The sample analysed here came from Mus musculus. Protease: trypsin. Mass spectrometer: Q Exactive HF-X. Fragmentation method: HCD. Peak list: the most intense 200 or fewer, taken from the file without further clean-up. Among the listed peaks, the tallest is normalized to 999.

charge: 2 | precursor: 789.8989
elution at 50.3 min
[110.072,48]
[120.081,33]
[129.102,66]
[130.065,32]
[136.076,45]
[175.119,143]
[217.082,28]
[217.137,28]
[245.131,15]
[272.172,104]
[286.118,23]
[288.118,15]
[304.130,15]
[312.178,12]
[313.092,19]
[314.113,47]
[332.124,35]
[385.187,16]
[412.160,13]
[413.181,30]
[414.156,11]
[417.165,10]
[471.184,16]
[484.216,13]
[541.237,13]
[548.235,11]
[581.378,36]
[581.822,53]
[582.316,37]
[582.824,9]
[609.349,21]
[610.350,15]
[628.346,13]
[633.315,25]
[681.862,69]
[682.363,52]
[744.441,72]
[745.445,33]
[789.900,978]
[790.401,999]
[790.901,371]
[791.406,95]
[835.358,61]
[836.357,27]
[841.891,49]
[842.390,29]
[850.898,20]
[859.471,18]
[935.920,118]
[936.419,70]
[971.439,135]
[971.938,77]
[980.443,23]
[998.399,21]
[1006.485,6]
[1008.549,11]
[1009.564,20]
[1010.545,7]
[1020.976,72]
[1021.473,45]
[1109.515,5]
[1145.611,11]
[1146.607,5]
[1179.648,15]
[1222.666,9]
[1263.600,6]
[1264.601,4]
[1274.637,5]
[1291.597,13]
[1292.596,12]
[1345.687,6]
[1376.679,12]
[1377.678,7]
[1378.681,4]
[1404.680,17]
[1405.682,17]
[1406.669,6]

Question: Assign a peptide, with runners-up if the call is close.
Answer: SEAEFRDYPPVLR, very strong, 99%

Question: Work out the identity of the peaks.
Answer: [(120.081, "immonium F"), (136.076, "immonium Y"), (175.119, "y1"), (217.082, "b2"), (288.118, "b3"), (417.165, "b4"), (548.235, "b9++"), (581.378, "y5"), (581.822, "y9++"), (681.862, "y11++"), (682.363, "y11++ 13C"), (744.441, "y6"), (745.445, "y6 13C"), (789.900, "precursor++"), (790.401, "precursor++ 13C"), (790.901, "precursor++ 13C2"), (791.406, "precursor++ 13C3"), (835.358, "b7"), (836.357, "b7 13C"), (859.471, "y7"), (1145.611, "y9-NH3"), (1146.607, "y9-NH3 13C"), (1263.600, "a11"), (1264.601, "a11 13C"), (1291.597, "b11"), (1292.596, "b11 13C"), (1345.687, "y11-NH3"), (1376.679, "a12"), (1377.678, "a12 13C"), (1378.681, "a12 13C2"), (1404.680, "b12"), (1405.682, "b12 13C")]

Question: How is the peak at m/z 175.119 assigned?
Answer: What appears at m/z 175.119 is y1, namely the last residue (R), charge 1+.

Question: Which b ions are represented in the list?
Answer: b2, b3, b4, b7, b9, b11 and b12.

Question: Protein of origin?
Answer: Transcription elongation factor SPT6 (Supt6h, Q62383), residues 899 to 911.

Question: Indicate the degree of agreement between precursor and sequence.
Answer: Compared with the calculated m/z (789.8992), the error amounts to -0.4 ppm.